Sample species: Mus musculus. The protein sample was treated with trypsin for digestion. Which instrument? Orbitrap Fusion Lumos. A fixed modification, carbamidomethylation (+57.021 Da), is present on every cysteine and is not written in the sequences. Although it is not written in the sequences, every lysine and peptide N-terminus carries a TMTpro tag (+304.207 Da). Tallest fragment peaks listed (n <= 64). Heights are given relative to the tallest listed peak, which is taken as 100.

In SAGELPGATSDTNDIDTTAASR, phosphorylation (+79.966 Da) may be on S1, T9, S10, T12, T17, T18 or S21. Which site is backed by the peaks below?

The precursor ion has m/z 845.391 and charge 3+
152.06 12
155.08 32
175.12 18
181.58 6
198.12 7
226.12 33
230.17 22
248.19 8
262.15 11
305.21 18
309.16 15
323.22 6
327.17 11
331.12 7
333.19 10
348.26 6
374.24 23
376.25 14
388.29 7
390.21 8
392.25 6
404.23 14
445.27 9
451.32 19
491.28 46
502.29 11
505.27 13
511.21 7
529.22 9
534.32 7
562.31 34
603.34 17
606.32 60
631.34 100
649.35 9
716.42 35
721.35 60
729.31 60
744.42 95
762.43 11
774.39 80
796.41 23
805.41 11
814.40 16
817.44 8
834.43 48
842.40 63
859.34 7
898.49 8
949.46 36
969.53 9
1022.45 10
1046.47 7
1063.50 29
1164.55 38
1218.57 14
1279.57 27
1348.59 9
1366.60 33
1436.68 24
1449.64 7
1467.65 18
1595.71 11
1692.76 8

With the modification at S1, the peptide reads S[Phospho]AGELPGATSDTNDIDTTAASR. A fit to b(4) at 729.31, b(5) at 842.40 and y(14) at 1467.65 is obtained with S1 and not with T9. The site that agrees with b(4) at 729.31, b(5) at 842.40 and y(13) at 1366.60 is S1 and not S10. b(4) at 729.31, b(5) at 842.40 and y(11) at 1164.55: consistent with S1, not with T12.

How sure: 99%
Fragment ions: 631.34 = b(4)-H3PO4, 744.42 = b(5)-H3PO4, 842.40 = b(5), 606.32 = y(6), 721.35 = y(7), 729.31 = b(4), 834.43 = y(8), 1164.55 = y(11), 949.46 = y(9), 1366.60 = y(13), 226.12 = internal PGA, 155.08 = internal PG, 1063.50 = y(10), 1279.57 = y(12), 175.12 = y(1), 305.21 = intact tag, 1467.65 = y(14), 814.40 = a(5), 404.23 = y(4), 505.27 = y(5), 502.29 = b(3)-H3PO4, 262.15 = y(2), 1595.71 = y(16), 327.17 = internal PGAT, 333.19 = y(3), 445.27 = b(2)-H3PO4, 529.22 = internal PGATSD, 1348.59 = y(13)-H2O, 969.53 = b(8)-H3PO4, 1692.76 = y(17), 898.49 = b(7)-H3PO4, 331.12 = internal DTN, 1046.47 = y(10)-NH3, 1449.64 = y(14)-H2O